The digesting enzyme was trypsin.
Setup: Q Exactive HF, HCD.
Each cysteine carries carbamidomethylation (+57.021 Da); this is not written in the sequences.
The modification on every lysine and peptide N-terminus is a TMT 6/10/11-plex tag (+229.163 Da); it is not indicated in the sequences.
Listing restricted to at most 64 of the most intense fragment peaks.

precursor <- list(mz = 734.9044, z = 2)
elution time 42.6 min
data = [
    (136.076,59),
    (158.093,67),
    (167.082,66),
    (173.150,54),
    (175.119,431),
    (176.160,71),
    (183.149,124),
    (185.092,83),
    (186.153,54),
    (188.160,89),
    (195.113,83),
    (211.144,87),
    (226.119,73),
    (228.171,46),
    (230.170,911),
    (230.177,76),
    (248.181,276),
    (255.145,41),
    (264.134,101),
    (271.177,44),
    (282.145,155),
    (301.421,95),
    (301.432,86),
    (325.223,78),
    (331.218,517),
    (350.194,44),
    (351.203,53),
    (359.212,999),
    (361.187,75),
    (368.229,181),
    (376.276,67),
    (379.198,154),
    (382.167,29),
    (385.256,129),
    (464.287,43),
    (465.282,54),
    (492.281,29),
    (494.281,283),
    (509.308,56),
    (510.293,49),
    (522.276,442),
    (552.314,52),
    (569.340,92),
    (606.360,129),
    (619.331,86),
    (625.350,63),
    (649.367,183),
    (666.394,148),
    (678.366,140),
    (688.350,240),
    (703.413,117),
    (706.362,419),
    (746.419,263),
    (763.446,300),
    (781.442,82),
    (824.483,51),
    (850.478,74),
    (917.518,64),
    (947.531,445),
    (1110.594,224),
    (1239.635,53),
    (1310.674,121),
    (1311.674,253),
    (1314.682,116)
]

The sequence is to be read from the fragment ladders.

The neutral mass of the precursor (m/z 734.9044, 2+) is 1467.794 Da.

y ladder, starting at 19.018 for water plus a proton, read from the C-terminus:
y1 175.119: +156.101 = R
y3 385.256: +210.137 = a gap, perhaps L/I + P
y5 569.340: +184.084 = a gap, perhaps P + S
y6 666.394: +97.054 = P
y7 763.446: +97.052 = P
y8 850.478: +87.032 = S
y9 947.531: +97.053 = P
y10 1110.594: +163.063 = Y
Remaining mass between the last y ion and MH+: 358.21 = E with the terminal +229.16

b ladder, starting at 1.007 for a proton, read from the N-terminus:
b1 359.212: +358.205 = E with the terminal +229.16
b2 522.276: +163.064 = Y
b3 619.331: +97.055 = P
b4 706.362: +87.031 = S

Sequence with mass gaps: EYPSPP{184.084}{210.137}R.

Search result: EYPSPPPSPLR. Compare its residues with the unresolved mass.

184.084 = PS (calculated 184.085)
210.137 = PL (calculated 210.137)
Peptide mass: 1467.792 Da (calculated).

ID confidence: 0.99
Identified fragments: [(175.119, "y1"), (385.256, "y3"), (569.340, "y5"), (666.394, "y6"), (763.446, "y7"), (850.478, "y8"), (947.531, "y9"), (1110.594, "y10"), (359.212, "b1"), (522.276, "b2"), (619.331, "b3"), (706.362, "b4"), (158.093, "y1-NH3"), (271.177, "y2-NH3"), (368.229, "y3-NH3"), (552.314, "y5-NH3"), (649.367, "y6-NH3"), (746.419, "y7-NH3"), (688.350, "b4-H2O"), (331.218, "a1"), (494.281, "a2"), (678.366, "a4"), (167.082, "internal PS-H2O"), (183.149, "internal PL-CO"), (185.092, "internal PS"), (195.113, "internal PP"), (211.144, "internal PL"), (264.134, "internal PSP-H2O"), (282.145, "internal PSP"), (379.198, "internal PSPP"), (492.281, "internal PPSPL"), (136.076, "Imm-Y"), (230.170, "whole tag")]